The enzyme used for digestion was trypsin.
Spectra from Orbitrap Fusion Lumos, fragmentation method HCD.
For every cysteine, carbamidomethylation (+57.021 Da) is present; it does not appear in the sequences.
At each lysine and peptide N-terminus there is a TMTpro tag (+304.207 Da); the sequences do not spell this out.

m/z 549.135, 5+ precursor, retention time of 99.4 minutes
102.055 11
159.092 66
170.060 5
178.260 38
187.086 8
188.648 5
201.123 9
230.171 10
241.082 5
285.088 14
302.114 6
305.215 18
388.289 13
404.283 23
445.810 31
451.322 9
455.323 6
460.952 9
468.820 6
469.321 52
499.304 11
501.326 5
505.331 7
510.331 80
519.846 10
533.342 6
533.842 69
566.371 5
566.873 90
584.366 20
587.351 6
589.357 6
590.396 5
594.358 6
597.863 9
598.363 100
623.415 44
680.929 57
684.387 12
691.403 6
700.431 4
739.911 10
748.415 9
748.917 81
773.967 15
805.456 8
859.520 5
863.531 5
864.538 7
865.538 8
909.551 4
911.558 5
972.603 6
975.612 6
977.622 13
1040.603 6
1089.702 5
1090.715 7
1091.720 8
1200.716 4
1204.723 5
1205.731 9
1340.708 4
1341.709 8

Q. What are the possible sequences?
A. VTKEEWDIIEGLIRK (firm, 99%)

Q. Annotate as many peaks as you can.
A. 451.322 is y1, 445.810 is y5++, 510.331 is y6++, 566.873 is y7++, 623.415 is y8++, 680.929 is y9++, 773.967 is y10++, 404.283 is b1, 505.331 is b2, 469.321 is b3++, 533.842 is b4++, 598.363 is b5++, 691.403 is b6++, 748.917 is b7++, 805.456 is b8++, 590.396 is y2-NH3, 501.326 is y6-H2O++, 589.357 is b5-H2O++, 739.911 is b7-H2O++, 302.114 is internal-WD, 102.055 is imm(E), 159.092 is imm(W), 305.215 is cleaved tag

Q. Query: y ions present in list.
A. y1, y5, y6, y7, y8, y9 and y10.

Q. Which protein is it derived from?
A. 2,4-dienoyl-CoA reductase [(3E)-enoyl-CoA-producing], mitochondrial (Decr1, Q9CQ62), residues 317 to 331.

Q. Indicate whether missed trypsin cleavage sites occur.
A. 2 missed: after K3 and R14.

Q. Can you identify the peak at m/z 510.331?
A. m/z 510.331 is assigned as y6++, that is, the last 6 residues (EGLIRK), charge 2+.